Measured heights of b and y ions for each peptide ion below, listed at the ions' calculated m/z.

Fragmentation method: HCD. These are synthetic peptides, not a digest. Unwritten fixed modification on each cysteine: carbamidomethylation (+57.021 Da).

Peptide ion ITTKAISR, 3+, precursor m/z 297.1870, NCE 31
mz=175.12 int=170 (y1+)
mz=262.15 int=150 (y2+)
mz=287.69 int=150 (y5++)
mz=338.21 int=70 (y6++)
mz=375.24 int=260 (y3+)
mz=388.73 int=70 (y7++)
mz=446.27 int=1000 (y4+)
mz=574.37 int=430 (y5+)
mz=675.41 int=50 (y6+)

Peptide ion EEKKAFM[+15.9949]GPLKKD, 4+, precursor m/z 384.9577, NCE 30
mz=134.04 int=333 (y1+)
mz=195.62 int=19 (y3++)
mz=258.14 int=19 (b4++)
mz=259.09 int=37 (b2+)
mz=262.14 int=981 (y2+)
mz=300.69 int=352 (y5++)
mz=317.84 int=37 (y8+++)
mz=329.20 int=259 (y6++)
mz=341.52 int=19 (y9+++)
mz=384.21 int=93 (y10+++)
mz=390.23 int=1000 (y3+)
mz=402.72 int=259 (y7++)
mz=425.90 int=74 (b11+++)
mz=426.91 int=204 (y11+++)
mz=468.60 int=389 (b12+++)
mz=476.25 int=333 (y8++)
mz=503.32 int=352 (y4+)
mz=511.77 int=259 (y9++)
mz=575.82 int=111 (y10++)
mz=600.37 int=222 (y5+)
mz=638.34 int=37 (b11++)
mz=657.39 int=352 (y6+)
mz=804.43 int=56 (y7+)

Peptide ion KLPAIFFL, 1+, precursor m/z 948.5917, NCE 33
mz=242.19 int=200 (b2+)
mz=279.17 int=514 (y2+)
mz=339.24 int=57 (b3+)
mz=410.28 int=286 (b4+)
mz=426.24 int=229 (y3+)
mz=523.36 int=486 (b5+)
mz=539.32 int=86 (y4+)
mz=670.43 int=314 (b6+)
mz=707.41 int=1000 (y6+)
mz=817.50 int=229 (b7+)
mz=820.50 int=114 (y7+)

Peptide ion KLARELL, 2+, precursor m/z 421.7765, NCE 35
mz=132.10 int=70 (y1+)
mz=242.19 int=20 (b2+)
mz=245.19 int=10 (y2+)
mz=299.69 int=30 (b5++)
mz=356.23 int=40 (b6++)
mz=530.33 int=30 (y4+)
mz=598.37 int=30 (b5+)
mz=601.37 int=740 (y5+)
mz=711.45 int=30 (b6+)
mz=714.45 int=1000 (y6+)

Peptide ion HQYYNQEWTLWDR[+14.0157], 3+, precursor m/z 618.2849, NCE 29
mz=189.13 int=270 (y1+)
mz=266.12 int=110 (b2+)
mz=304.16 int=70 (y2+)
mz=353.65 int=80 (b5++)
mz=429.19 int=220 (b3+)
mz=490.24 int=640 (y3+)
mz=575.24 int=80 (b8++)
mz=592.25 int=260 (b4+)
mz=603.32 int=540 (y4+)
mz=704.37 int=1000 (y5+)
mz=706.29 int=270 (b5+)
mz=834.35 int=260 (b6+)
mz=890.45 int=580 (y6+)
mz=963.40 int=580 (b7+)
mz=1019.49 int=90 (y7+)

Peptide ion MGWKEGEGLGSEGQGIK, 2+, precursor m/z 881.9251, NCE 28
mz=147.11 int=170 (y1+)
mz=260.20 int=80 (y2+)
mz=317.22 int=230 (y3+)
mz=375.15 int=470 (b3+)
mz=502.30 int=340 (y5+)
mz=503.24 int=240 (b4+)
mz=631.34 int=90 (y6+)
mz=632.29 int=580 (b5+)
mz=659.79 int=30 (b13++)
mz=689.31 int=150 (b6+)
mz=694.85 int=800 (y14++)
mz=718.37 int=140 (y7+)
mz=752.33 int=180 (b15++)
mz=775.39 int=670 (y8+)
mz=787.89 int=500 (y15++)
mz=808.87 int=130 (b16++)
mz=816.40 int=350 (y16++)
mz=818.35 int=440 (b7+)
mz=875.37 int=100 (b8+)
mz=888.48 int=180 (y9+)
mz=945.50 int=840 (y10+)
mz=988.46 int=290 (b9+)
mz=1045.48 int=50 (b10+)
mz=1074.54 int=190 (y11+)
mz=1131.56 int=990 (y12+)
mz=1260.61 int=1000 (y13+)
mz=1388.70 int=160 (y14+)
mz=1446.63 int=90 (b14+)

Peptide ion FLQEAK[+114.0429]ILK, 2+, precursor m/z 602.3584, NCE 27
mz=147.11 int=220 (y1+)
mz=260.20 int=150 (y2+)
mz=261.16 int=460 (b2+)
mz=373.28 int=120 (y3+)
mz=389.22 int=190 (b3+)
mz=472.28 int=370 (y7++)
mz=518.26 int=70 (b4+)
mz=528.82 int=310 (y8++)
mz=589.30 int=40 (b5+)
mz=615.42 int=170 (y4+)
mz=686.46 int=340 (y5+)
mz=815.50 int=650 (y6+)
mz=831.44 int=40 (b6+)
mz=943.56 int=1000 (y7+)
mz=1056.64 int=80 (y8+)
mz=1057.60 int=90 (b8+)

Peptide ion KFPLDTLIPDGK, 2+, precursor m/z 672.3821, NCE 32
mz=147.11 int=40 (y1+)
mz=204.13 int=370 (y2+)
mz=276.17 int=200 (b2+)
mz=319.16 int=60 (y3+)
mz=416.21 int=1000 (y4+)
mz=513.31 int=10 (b9++)
mz=529.30 int=130 (y5+)
mz=534.80 int=310 (y10++)
mz=601.33 int=30 (b5+)
mz=608.33 int=80 (y11++)
mz=642.38 int=40 (y6+)
mz=702.38 int=10 (b6+)
mz=743.43 int=90 (y7+)
mz=815.47 int=50 (b7+)
mz=858.46 int=180 (y8+)
mz=928.55 int=100 (b8+)
mz=971.54 int=80 (y9+)
mz=1068.59 int=390 (y10+)
mz=1140.63 int=30 (b10+)
mz=1215.66 int=40 (y11+)

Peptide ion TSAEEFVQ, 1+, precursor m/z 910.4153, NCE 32
mz=147.08 int=930 (y1+)
mz=189.09 int=190 (b2+)
mz=246.14 int=390 (y2+)
mz=260.12 int=190 (b3+)
mz=389.17 int=610 (b4+)
mz=518.21 int=1000 (b5+)
mz=665.28 int=630 (b6+)

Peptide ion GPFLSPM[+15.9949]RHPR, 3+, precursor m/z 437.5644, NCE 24
mz=155.08 int=240 (b2+)
mz=302.15 int=110 (b3+)
mz=405.21 int=80 (y6++)
mz=415.23 int=20 (b4+)
mz=448.73 int=420 (y7++)
mz=505.27 int=620 (y8++)
mz=578.81 int=1000 (y9++)